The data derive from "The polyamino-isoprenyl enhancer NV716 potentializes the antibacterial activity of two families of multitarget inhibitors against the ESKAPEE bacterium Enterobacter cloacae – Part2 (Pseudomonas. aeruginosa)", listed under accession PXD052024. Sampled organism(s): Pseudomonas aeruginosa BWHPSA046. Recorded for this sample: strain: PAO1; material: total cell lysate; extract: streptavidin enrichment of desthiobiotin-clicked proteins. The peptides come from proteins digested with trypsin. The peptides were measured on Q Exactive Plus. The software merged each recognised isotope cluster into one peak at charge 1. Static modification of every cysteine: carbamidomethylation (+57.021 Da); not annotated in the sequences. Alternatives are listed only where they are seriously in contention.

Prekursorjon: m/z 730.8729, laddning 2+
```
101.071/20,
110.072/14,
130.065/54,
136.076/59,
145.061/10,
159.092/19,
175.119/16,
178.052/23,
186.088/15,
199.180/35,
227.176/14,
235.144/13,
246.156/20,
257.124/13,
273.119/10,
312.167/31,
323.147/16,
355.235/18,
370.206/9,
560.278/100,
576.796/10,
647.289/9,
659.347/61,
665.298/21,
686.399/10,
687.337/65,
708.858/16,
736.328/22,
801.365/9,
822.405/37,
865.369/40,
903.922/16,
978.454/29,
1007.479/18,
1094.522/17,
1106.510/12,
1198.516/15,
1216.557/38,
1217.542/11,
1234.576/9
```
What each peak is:
* 665.298 = y(5)+
* 736.328 = y(6)+
* 865.369 = y(7)+
* 978.454 = y(8)+
* 1106.510 = y(9)+
* 1234.576 = y(10)+
* 227.176 = b(2)+
* 355.235 = b(3)+
* 647.289 = y(5)-H2O+
* 1216.557 = y(10)-H2O+
* 1217.542 = y(10)-NH3+
* 199.180 = a(2)+
* 370.206 = internal IQQ
* 101.071 = imm(Q)
Suggested sequence: IIQQIEAEQM[+15.9949]NK
Match probability: 99%
Other candidates: -
Mods: oxidation on M10 | Error: -1.9 ppm | Bond coverage: 6 of 11 | From protein: Large ribosomal subunit protein bL19 (rplS, Q9HXQ2) | Order taken from the database: E8-K12